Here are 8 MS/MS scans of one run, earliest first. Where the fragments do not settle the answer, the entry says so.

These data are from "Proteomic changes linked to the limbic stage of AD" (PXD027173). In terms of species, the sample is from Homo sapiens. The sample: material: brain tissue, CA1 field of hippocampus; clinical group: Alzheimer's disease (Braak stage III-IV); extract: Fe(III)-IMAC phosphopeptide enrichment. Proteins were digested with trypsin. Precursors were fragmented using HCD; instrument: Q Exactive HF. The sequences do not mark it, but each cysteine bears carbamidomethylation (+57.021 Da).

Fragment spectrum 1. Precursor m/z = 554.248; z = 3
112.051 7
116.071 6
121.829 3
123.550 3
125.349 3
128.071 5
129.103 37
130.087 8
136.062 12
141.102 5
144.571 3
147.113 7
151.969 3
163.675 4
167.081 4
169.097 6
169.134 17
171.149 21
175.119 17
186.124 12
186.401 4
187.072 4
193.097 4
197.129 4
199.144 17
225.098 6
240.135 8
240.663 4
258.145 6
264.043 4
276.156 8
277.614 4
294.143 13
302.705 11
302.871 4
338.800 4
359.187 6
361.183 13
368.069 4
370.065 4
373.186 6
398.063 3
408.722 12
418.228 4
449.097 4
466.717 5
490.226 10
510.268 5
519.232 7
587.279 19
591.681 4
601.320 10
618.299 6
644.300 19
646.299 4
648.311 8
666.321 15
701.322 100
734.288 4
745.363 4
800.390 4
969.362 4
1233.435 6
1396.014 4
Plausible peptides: {"VVSHSSS[Phospho]PVGGPEGER": "75%", "VVSHSS[Phospho]SPVGGPEGER": "20%"}
Too few site-determining ions to place the modification firmly.
Organism: Homo sapiens
Fragment matches (top candidate): {"169.134": "int PV-CO", "171.149": "a2", "175.119": "y1", "187.072": "int EG", "197.129": "int PV", "199.144": "b2", "225.098": "int SH", "294.143": "y5++", "361.183": "y3", "490.226": "y4", "510.268": "b5", "587.279": "y5", "644.300": "y6", "666.321": "b7-H3PO4", "701.322": "y7", "800.390": "y8"}

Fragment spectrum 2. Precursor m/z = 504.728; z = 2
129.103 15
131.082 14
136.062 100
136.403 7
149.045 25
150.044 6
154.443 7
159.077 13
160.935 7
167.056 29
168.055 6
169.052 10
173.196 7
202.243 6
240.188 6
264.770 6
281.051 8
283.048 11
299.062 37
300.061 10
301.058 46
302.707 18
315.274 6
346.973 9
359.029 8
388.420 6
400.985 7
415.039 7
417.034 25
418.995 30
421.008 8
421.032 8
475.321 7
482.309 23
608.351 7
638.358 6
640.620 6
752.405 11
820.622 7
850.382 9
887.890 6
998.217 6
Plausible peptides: {"TGGSGS[Phospho]PPLR": "85%"}
Calculated monoisotopic mass: 1007.4437 Da
Matched intensity: 13%
Organism: Homo sapiens
Order taken from the database: T1-G2, G3-S6, P7-R10
Fragment matches: {"131.082": "a2", "159.077": "b2", "482.309": "y4", "608.351": "y6-H3PO4", "752.405": "y8-H3PO4", "850.382": "y8"}

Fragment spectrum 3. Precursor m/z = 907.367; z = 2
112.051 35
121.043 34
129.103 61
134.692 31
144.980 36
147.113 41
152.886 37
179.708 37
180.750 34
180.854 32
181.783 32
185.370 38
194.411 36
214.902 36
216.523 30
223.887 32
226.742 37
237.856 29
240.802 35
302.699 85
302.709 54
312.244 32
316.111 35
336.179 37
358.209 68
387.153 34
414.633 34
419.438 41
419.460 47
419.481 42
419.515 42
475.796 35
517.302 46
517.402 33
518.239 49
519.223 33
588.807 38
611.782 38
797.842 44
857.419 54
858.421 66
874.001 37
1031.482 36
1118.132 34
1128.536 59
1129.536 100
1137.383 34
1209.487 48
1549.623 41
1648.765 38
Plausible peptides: {"S[Phospho]ETSSNPSSPEICPNK": "45%", "SETS[Phospho]SNPSSPEICPNK": "25%", "SET[Phospho]SSNPSSPEICPNK": "15%", "SETSS[Phospho]NPSSPEICPNK": "5%"}
Too few site-determining ions to place the modification firmly.
Organism: Homo sapiens
Fragment matches (top candidate): {"129.103": "y1-H2O", "147.113": "y1", "358.209": "y3", "387.153": "b4-H3PO4", "518.239": "y4", "857.419": "y7", "1031.482": "y9", "1128.536": "y10"}

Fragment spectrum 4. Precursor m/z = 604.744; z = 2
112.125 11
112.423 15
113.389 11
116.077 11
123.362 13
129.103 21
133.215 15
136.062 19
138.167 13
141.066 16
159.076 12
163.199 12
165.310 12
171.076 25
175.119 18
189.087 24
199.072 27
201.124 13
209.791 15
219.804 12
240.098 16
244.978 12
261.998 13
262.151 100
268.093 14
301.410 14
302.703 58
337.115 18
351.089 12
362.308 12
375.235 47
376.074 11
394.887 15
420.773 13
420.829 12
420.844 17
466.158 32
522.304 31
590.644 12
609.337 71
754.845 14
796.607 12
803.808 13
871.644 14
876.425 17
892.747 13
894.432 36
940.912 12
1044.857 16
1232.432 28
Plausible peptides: {"ESSS[Phospho]ESFISR": "65%", "ESS[Phospho]SESFISR": "25%", "ES[Phospho]SSESFISR": "5%"}
Too few site-determining ions to place the modification firmly.
Organism: Homo sapiens
Fragment matches (top candidate): {"175.119": "y1", "189.087": "a2", "199.072": "b2-H2O", "262.151": "y2", "375.235": "y3", "522.304": "y4", "609.337": "y5", "894.432": "y8-H3PO4"}

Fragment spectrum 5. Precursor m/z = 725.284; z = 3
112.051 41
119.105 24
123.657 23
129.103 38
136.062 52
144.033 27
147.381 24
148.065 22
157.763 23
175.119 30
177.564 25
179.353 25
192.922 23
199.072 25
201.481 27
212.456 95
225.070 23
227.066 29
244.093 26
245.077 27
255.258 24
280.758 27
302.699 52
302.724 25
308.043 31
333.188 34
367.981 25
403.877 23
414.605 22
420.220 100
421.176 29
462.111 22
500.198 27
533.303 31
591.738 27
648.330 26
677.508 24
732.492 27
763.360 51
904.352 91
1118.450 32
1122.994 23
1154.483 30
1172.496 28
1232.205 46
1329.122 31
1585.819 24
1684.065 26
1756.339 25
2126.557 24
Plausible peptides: {"SPDEATAADQES[Phospho]EDDLSASR": "70%", "S[Phospho]PDEATAADQESEDDLSASR": "15%", "SPDEAT[Phospho]AADQESEDDLSASR": "5%"}
Too few site-determining ions to place the modification firmly.
Organism: Homo sapiens
Fragment matches (top candidate): {"175.119": "y1", "333.188": "y3", "420.220": "y4", "500.198": "b5", "533.303": "y5", "648.330": "y6", "763.360": "y7"}

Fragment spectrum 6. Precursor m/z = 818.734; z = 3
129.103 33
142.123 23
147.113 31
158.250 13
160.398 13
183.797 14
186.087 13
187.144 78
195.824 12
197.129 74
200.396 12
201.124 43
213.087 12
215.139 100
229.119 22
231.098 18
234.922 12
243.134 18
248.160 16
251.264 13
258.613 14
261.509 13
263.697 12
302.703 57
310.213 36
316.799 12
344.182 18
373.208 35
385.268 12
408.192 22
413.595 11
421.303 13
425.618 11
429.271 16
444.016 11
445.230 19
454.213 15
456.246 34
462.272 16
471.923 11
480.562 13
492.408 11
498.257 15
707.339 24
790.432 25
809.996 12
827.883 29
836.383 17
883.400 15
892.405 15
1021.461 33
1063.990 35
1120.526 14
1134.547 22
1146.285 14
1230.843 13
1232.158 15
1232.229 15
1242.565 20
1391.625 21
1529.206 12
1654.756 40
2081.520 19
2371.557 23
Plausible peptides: {"ITLTEIEPSVETTTQEKT[Phospho]PEK": "85%"}
Calculated monoisotopic mass: 2453.1826 Da
Matched intensity: 53%
Organism: Homo sapiens
Order taken from the database: I1-T2, E5-I6, P8-E11, T12-T18, P19-E20
Fragment matches: {"129.103": "y1-H2O", "147.113": "y1", "187.144": "a2", "197.129": "b2-H2O", "201.124": "int VE-CO", "213.087": "int TE-H2O", "215.139": "b2", "229.119": "int VE", "231.098": "int TE", "243.134": "int EI", "310.213": "b3-H2O", "344.182": "int LTE", "373.208": "y3", "429.271": "b4", "445.230": "int TLTE", "456.246": "y4-H3PO4", "827.883": "y14++", "883.400": "y15-H2O++", "892.405": "y15++", "1063.990": "y18++", "1120.526": "y19++", "1242.565": "y10", "1654.756": "y14"}

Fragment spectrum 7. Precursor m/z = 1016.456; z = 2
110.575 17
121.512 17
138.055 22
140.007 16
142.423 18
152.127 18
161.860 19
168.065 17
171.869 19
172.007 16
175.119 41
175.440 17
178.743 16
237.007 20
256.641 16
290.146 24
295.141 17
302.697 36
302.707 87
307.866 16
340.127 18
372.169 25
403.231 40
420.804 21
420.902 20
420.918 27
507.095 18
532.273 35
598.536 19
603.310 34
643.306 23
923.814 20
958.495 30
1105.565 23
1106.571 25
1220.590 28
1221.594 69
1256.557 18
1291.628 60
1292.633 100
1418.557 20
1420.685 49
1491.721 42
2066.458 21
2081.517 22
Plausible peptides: {"SSLS[Phospho]SAQADFNQLAELDR": "35%", "SSLSS[Phospho]AQADFNQLAELDR": "30%", "S[Phospho]SLSSAQADFNQLAELDR": "20%", "SS[Phospho]LSSAQADFNQLAELDR": "10%"}
Too few site-determining ions to place the modification firmly.
Organism: Homo sapiens
Fragment matches (top candidate): {"175.119": "y1", "290.146": "y2", "403.231": "y3", "532.273": "y4", "603.310": "y5", "643.306": "b7-H3PO4", "958.495": "y8", "1105.565": "y9", "1106.571": "y9 isotope", "1220.590": "y10", "1291.628": "y11"}

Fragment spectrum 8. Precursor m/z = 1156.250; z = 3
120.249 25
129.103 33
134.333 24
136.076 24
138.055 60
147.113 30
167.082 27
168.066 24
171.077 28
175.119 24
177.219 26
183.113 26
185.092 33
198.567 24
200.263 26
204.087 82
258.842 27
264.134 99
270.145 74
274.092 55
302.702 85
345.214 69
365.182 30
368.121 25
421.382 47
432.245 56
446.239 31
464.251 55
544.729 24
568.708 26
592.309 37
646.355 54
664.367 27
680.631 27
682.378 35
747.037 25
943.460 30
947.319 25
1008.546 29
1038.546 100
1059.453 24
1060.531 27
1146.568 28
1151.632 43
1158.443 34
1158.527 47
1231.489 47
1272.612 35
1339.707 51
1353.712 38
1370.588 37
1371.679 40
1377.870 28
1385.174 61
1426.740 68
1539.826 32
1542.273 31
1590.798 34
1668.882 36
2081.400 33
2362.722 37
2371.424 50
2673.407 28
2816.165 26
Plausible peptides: {"VTSPPTVQSTISSS[Phospho]PIHQLSSTIGTYATLSPTK": "35%", "VTSPPTVQSTISS[Phospho]SPIHQLSSTIGTYATLSPTK": "10%", "VTSPPTVQSTIS[Phospho]SSPIHQLSSTIGTYATLSPTK": "10%", "VTS[Phospho]PPTVQSTISSSPIHQLSSTIGTYATLSPTK": "10%"}
Too few site-determining ions to place the modification firmly.
Fragment matches (top candidate): {"129.103": "y1-H2O", "136.076": "imm Y", "147.113": "y1", "183.113": "b2-H2O", "270.145": "b3-H2O", "345.214": "y3", "432.245": "y4", "464.251": "b5-H2O", "664.367": "b7-H2O", "682.378": "b7", "1038.546": "y10", "1060.531": "y30+++", "1151.632": "y11", "1339.707": "y13", "1426.740": "y14", "1539.826": "y15"}